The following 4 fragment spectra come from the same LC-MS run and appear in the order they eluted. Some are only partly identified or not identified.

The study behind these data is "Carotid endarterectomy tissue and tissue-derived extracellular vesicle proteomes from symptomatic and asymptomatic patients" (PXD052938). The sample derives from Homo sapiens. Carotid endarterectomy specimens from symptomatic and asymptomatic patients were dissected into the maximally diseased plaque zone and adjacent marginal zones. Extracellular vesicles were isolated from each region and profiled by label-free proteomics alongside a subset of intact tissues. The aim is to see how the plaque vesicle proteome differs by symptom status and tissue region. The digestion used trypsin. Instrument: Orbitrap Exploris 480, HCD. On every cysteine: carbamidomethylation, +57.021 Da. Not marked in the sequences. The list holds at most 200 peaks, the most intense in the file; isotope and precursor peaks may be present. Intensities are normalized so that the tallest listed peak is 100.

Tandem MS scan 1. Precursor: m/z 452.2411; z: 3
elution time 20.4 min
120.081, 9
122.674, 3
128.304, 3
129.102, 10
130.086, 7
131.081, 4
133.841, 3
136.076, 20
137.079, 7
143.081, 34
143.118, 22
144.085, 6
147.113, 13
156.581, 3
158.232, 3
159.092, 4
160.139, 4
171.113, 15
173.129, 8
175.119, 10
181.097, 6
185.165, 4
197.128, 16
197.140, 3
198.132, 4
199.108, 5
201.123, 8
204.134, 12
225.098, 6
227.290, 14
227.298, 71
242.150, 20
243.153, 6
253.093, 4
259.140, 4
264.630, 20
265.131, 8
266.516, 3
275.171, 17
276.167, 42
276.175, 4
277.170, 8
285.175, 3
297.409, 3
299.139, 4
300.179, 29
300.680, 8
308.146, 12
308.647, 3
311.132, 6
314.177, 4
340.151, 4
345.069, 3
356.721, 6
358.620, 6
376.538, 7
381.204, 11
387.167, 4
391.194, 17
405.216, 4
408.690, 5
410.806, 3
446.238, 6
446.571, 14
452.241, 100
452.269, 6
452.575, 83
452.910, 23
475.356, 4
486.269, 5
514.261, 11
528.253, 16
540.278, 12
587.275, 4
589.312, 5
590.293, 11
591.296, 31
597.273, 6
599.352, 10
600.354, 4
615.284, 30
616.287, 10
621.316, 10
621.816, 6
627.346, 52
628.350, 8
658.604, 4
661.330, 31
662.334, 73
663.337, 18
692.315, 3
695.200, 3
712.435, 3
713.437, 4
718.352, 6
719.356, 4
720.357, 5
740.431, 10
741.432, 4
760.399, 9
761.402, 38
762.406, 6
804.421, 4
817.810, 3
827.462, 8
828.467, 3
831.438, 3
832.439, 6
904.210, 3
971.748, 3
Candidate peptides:
- IDREIISHDTR: 99%
Mods: none
Intensity explained: 42%
Bond coverage: 8 of 10
Species: Homo sapiens
Assigned peaks:
175.119: y1
201.123: a2
259.140: y2-NH3
264.630: y4^2
265.131: y4^2 isotope
276.167: y2
277.170: y2 isotope
299.139: y5-H2O^2
308.146: y5^2
308.647: y5^2 isotope
314.177: b5^2
391.194: y3
446.238: p-H2O^3
452.241: p^3
452.575: p^3 isotope
452.910: p^3 2nd isotope
486.269: a4
514.261: b4
528.253: y4
540.278: b9^2
597.273: y5-H2O
599.352: a5
600.354: a5 isotope
615.284: y5
616.287: y5 isotope
621.316: y10^2
621.816: y10^2 isotope
627.346: b5
628.350: b5 isotope
712.435: a6
740.431: b6
741.432: b6 isotope
827.462: b7
828.467: b7 isotope

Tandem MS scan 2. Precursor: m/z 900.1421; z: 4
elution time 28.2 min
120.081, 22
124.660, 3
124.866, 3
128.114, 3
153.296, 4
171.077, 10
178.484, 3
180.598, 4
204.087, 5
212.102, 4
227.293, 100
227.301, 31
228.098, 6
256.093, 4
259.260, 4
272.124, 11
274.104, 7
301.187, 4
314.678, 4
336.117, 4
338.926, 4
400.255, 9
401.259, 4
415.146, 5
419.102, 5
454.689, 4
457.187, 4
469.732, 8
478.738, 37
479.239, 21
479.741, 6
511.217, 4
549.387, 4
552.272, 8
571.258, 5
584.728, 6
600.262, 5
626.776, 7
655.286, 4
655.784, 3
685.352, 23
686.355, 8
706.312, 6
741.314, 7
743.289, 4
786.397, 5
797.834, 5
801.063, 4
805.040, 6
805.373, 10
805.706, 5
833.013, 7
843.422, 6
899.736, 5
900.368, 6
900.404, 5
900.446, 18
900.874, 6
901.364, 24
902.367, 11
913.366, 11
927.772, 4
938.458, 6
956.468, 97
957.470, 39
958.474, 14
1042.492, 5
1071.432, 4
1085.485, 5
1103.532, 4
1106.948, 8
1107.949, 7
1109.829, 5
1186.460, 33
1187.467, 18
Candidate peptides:
- DGTP(+15.99)GRDGEP(+15.99)GDP(+15.99)GEDGKPGDTGPQGFP(+15.99)GTP(+15.99)GDVGPK: 30%
- DGTP(+15.99)GRDGEP(+15.99)GDPGEDGKP(+15.99)GDTGPQGFP(+15.99)GTP(+15.99)GDVGPK: 5%
- something unlisted: 65%
Too few site-determining ions to place the modification firmly.
Assigned peaks for the leading candidate:
120.081: imm F
171.077: internal P(+15.99)G
256.093: b3-H2O
272.124: internal GTP(+15.99)
274.104: b3
301.187: y3
400.255: y4
401.259: y4 isotope
415.146: internal DGEP(+15.99)
469.732: y10-H2O^2
478.738: y10^2
479.239: y10^2 isotope
479.741: y10^2 2nd isotope
552.272: y11^2
584.728: b12-H2O^2
600.262: internal P(+15.99)GEDGK
685.352: y7
686.355: y7 isotope
743.289: b15^2
786.397: y8
843.422: y9
938.458: y10-H2O
956.468: y10
957.470: y10 isotope
958.474: y10 2nd isotope
1071.432: b11
1103.532: y11
1106.948: b23^2
1186.460: b12
1187.467: b12 isotope

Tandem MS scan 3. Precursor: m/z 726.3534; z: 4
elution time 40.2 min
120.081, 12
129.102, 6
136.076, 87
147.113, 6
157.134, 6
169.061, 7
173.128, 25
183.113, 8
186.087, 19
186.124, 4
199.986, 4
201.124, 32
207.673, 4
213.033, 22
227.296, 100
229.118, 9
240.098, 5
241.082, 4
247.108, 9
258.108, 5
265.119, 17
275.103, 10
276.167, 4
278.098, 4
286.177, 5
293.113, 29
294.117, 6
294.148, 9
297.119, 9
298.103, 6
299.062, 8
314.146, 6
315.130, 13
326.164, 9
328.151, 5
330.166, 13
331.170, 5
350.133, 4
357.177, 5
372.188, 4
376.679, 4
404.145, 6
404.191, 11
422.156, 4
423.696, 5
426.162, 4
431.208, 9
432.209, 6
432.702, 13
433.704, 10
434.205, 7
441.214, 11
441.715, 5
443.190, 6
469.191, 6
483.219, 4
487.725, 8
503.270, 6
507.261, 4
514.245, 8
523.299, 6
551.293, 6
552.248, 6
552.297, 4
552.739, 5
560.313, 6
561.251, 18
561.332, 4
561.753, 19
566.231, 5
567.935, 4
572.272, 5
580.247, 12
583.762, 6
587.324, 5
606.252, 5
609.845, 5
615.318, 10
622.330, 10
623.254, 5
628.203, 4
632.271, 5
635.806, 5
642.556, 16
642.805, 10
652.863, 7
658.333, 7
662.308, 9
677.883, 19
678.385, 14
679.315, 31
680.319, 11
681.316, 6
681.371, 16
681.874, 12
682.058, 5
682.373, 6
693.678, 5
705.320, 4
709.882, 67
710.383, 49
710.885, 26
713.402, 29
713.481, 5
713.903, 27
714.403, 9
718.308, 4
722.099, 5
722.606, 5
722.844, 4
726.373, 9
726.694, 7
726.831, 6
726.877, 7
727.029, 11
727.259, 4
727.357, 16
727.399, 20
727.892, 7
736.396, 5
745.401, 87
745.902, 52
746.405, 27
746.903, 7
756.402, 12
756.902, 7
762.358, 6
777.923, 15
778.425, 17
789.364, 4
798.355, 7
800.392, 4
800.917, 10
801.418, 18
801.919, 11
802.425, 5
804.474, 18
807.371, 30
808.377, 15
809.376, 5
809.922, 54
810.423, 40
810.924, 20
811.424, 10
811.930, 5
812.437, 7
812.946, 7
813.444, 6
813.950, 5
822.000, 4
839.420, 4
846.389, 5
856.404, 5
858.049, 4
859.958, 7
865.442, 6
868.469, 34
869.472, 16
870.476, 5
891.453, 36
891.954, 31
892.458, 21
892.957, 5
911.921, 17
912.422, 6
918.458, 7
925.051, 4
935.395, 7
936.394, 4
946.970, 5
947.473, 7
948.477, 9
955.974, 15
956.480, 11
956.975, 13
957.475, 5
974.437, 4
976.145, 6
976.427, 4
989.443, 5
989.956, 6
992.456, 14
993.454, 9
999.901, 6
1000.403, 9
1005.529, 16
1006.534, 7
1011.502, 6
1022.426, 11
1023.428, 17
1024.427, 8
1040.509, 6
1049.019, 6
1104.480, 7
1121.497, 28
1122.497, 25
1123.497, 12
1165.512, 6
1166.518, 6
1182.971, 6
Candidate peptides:
- LATM(+31.99)MVQGQEYEAGGSVIHPLNLHM(+15.99)K: 50%
- LATMM(+31.99)VQGQEYEAGGSVIHPLNLHM(+15.99)K: 35%
- something unlisted: 15%
Too few site-determining ions to place the modification firmly.
Species: Homo sapiens
Assigned peaks for the leading candidate:
129.102: y1-H2O
136.076: imm Y
147.113: y1
157.134: a2
186.087: internal QG
240.098: internal QE-H2O
258.108: internal QE
265.119: internal EY-CO
275.103: internal EY-H2O
286.177: b3
293.113: internal EY
294.117: internal EY isotope
294.148: y2
297.119: internal GQE-H2O
314.146: internal QGQ
315.130: internal GQE
404.145: internal EYE-H2O
422.156: internal EYE
431.208: y3
443.190: internal QGQE
503.270: y8^2
551.293: y9-NH3^2
552.248: a5
580.247: b5
652.863: y11^2
658.333: y5
677.883: y13-CH4SO^2
678.385: y13-CH4SO^2 isotope
679.315: b6
680.319: y24^4
681.371: y12^2
681.874: y12^2 isotope
682.373: y12^2 2nd isotope
709.882: y13^2
710.383: y13^2 isotope
710.885: y13^2 2nd isotope
713.402: y14-CH4SO^2
713.903: y14-CH4SO^2 isotope
714.403: y14-CH4SO^2 2nd isotope
722.099: p-NH3^4
736.396: y14-H2O^2
745.401: y14^2
745.902: y14^2 isotope
746.405: y14^2 2nd isotope
746.903: y14^2 3rd isotope
777.923: y15-CH4SO^2
778.425: y15-CH4SO^2 isotope
789.364: b7-H2O
800.917: y15-H2O^2
801.418: y15-H2O^2 isotope
801.919: y15-H2O^2 2nd isotope
802.425: y15-H2O^2 3rd isotope
804.474: y7-CH4SO
807.371: b7
808.377: b7 isotope
809.376: b7 2nd isotope
809.922: y15^2
810.423: y15^2 isotope
810.924: y15^2 2nd isotope
811.424: y15^2 3rd isotope
846.389: b8-H2O
868.469: y7
869.472: y7 isotope
870.476: y7 2nd isotope
891.453: y16^2
891.954: y16^2 isotope
892.458: y16^2 2nd isotope
892.957: y16^2 3rd isotope
946.970: y17-H2O^2
947.473: y17-H2O^2 isotope
955.974: y17^2
956.480: y17^2 isotope
956.975: y17^2 2nd isotope
957.475: y17^2 3rd isotope
974.437: b9-H2O
992.456: b9
993.454: b9 isotope
1005.529: y8
1006.534: y8 isotope
1104.480: b10-NH3
1121.497: b10
1122.497: b10 isotope
1123.497: b10 2nd isotope

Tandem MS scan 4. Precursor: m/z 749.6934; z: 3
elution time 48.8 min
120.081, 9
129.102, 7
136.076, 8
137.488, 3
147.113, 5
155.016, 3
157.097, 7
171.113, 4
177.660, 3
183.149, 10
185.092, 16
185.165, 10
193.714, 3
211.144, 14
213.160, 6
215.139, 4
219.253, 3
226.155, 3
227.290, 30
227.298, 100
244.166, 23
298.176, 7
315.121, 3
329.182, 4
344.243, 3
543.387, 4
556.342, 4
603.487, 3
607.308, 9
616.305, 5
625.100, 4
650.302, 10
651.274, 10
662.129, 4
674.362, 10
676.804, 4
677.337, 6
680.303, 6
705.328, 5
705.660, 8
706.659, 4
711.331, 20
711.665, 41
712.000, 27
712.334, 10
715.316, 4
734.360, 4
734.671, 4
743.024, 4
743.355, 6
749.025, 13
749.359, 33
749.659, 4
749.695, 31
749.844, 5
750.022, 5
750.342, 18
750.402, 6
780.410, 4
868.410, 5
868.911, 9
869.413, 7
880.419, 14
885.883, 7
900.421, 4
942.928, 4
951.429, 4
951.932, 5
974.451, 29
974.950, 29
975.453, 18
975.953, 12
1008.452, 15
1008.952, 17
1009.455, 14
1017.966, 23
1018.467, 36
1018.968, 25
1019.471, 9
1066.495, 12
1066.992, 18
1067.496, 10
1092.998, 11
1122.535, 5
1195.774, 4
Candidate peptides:
- LPSPDVRQDDGEDTLFSEPK as its M+2 isotope: 90%
Mods: none
Intensity explained: 54%
Bond coverage: 8 of 19
Species: Homo sapiens
Assigned peaks:
120.081: imm F
129.102: y1-H2O
147.113: y1
183.149: a2
211.144: b2
226.155: y2-H2O
244.166: y2
298.176: b3
607.308: y5
711.331: y19^3
711.665: y19^3 isotope
712.000: y19^3 2nd isotope
712.334: y19^3 3rd isotope
743.024: p-H2O^3
743.355: p-NH3^3
749.025: p^3
749.359: p^3 isotope
749.695: p^3 2nd isotope
868.410: y15^2
868.911: y15^2 isotope
869.413: y15^2 2nd isotope
974.451: y17^2
974.950: y17^2 isotope
975.453: y17^2 2nd isotope
975.953: y17^2 3rd isotope
1017.966: y18^2
1018.467: y18^2 isotope
1018.968: y18^2 2nd isotope
1019.471: y18^2 3rd isotope
1066.495: y19^2
1066.992: y19^2 isotope
1067.496: y19^2 2nd isotope
1122.535: y10